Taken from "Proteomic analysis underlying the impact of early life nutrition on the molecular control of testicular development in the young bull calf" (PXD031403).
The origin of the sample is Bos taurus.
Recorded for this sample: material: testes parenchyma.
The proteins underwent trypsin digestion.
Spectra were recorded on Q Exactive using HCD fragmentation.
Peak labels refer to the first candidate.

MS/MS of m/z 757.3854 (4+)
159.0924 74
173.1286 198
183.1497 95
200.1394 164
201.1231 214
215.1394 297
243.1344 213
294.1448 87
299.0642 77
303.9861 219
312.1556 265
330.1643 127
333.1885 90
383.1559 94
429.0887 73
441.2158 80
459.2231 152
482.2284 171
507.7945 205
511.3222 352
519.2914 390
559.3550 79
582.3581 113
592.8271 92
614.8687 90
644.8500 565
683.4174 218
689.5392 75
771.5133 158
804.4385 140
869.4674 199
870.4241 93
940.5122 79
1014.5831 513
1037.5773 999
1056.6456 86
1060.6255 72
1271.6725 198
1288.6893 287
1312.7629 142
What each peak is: 804.44 y8; 1014.58 y10 +PI; 507.79 y10++; 383.16 b4-H2O; 482.23 b5-H2O
Possible identities:
  EAEAVIPDHC[Carbamidomethyl]VFASNTSALPIGEIATVSK | possible